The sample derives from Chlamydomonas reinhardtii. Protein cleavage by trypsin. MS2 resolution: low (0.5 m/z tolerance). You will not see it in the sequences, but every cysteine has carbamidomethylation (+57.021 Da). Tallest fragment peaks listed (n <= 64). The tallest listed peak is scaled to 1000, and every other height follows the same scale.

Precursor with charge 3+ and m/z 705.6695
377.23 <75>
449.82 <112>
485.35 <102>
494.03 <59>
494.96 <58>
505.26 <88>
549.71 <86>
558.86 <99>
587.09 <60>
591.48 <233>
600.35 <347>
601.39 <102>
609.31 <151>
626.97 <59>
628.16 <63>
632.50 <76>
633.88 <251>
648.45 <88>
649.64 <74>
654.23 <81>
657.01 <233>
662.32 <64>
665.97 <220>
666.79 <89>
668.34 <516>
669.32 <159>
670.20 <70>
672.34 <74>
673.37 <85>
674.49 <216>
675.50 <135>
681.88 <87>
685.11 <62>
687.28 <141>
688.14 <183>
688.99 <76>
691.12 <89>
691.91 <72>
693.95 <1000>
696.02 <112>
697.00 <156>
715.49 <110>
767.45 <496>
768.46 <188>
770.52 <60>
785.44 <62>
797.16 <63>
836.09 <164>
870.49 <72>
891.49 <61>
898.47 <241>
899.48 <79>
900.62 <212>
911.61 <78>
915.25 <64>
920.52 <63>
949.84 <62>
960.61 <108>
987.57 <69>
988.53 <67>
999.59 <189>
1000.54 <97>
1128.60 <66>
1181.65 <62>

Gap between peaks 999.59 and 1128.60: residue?
The match is glutamate (E): gap 129.01, residue mass 129.04.

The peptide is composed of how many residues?
Number of residues: 18.

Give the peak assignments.
y5: 668.34
y6: 767.45
y10++: 600.35
y16+++: 633.88
y7: 898.47
y10-H2O++: 591.48
b12-H2O++: 665.97
b6: 674.49
y15++: 900.62
y8: 999.59
y6 isotope: 768.46
y14++: 836.09
y5 isotope: 669.32
b11++: 609.31
y7++ or b8-H2O++: 449.82
b13-H2O++: 715.49
b9-H2O++: 485.35
b10++: 558.86
y8 isotope: 1000.54
y4: 505.26
b16-H2O++: 911.61
y3: 377.23
b9: 987.57
y9: 1128.60
b16++: 920.52
y13++: 785.44
y10-H2O: 1181.65
y15-H2O++: 891.49

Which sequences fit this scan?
{"ESVETKNQAETMVYQTEK": 0.99}

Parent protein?
Uncharacterized protein (CHLRE_06g250100v5, A8HYV3), residues 565 to 582; the same sequence is also encoded elsewhere (other genes: 1).